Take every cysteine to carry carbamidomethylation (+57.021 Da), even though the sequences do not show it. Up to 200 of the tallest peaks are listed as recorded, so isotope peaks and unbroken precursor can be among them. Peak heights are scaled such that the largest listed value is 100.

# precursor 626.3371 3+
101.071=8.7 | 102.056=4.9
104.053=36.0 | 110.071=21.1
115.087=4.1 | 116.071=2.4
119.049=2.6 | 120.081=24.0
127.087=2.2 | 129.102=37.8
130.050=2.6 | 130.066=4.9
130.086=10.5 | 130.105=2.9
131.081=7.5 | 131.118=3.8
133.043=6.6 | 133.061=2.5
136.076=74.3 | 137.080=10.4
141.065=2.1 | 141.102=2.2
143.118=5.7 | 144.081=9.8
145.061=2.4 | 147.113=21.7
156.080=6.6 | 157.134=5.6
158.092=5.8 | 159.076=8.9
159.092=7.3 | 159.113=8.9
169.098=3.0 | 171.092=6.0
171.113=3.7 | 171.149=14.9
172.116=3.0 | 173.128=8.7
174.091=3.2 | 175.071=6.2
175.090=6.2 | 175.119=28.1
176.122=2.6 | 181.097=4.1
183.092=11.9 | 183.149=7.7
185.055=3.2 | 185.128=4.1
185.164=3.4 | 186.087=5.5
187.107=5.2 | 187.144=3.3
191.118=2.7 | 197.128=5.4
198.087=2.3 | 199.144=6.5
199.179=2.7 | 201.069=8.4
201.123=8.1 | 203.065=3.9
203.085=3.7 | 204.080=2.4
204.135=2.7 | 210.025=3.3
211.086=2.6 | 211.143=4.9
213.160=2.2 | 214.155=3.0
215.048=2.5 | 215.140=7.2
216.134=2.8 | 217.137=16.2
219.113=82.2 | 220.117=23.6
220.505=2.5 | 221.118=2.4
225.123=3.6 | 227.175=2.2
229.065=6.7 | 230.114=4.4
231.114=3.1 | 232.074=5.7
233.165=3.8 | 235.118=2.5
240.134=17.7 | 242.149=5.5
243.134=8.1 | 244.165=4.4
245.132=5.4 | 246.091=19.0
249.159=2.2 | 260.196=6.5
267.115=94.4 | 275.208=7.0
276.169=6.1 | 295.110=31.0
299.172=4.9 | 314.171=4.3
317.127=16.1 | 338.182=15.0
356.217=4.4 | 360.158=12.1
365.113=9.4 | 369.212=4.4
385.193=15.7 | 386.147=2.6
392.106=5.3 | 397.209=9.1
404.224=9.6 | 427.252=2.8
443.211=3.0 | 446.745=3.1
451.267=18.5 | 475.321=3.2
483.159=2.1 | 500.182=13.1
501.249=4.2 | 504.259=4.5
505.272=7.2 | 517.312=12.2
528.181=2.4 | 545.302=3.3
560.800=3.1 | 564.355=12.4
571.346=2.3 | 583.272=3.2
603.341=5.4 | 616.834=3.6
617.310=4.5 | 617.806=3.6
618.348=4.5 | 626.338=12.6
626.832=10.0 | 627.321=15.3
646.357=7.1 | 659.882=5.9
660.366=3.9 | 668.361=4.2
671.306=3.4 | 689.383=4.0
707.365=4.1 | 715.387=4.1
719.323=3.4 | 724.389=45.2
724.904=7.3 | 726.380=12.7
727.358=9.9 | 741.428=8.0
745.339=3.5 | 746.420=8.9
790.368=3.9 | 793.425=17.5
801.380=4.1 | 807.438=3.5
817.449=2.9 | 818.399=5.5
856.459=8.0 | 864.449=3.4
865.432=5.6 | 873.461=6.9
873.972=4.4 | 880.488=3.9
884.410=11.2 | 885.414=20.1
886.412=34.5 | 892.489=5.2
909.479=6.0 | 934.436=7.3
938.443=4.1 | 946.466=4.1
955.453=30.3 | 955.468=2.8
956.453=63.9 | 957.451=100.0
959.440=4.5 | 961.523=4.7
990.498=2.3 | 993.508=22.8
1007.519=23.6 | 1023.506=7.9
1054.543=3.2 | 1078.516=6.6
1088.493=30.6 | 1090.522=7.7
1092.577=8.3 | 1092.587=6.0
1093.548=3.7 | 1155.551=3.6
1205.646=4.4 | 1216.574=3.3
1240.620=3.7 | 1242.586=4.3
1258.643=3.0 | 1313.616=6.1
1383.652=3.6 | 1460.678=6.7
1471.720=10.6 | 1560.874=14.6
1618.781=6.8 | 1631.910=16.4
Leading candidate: MNAIELLVHDHETVKK
Estimated probability: 99%
Chemical formula: C82H137N23O25S
Mass error: +1.0 ppm
Share of listed intensity explained: 15%
Bond coverage: 11 of 15
Measured neutral mass: 1875.989 Da
Residues the ladder does not order: M1-N2, I4-E5, H11-E12, T13-V14
Assigned peaks:
147.113: y1
275.208: y2
475.321: y4
741.428: y6
856.459: y7
993.508: y8
1092.577: y9
603.341: y10^2+
659.882: y11^2+
1560.874: y13
1631.910: y14
246.091: b2
317.127: b3
129.102: y1-H2O
130.086: y1-NH3
715.387: y12-H2O^2+
229.065: b2-NH3
626.338: prec^3+
102.056: Imm-E
104.053: Imm-M
110.071: Imm-H

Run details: Peptides were produced with trypsin as the protease. Fragment peaks have been charge-reduced to 1+ wherever their charge could be determined.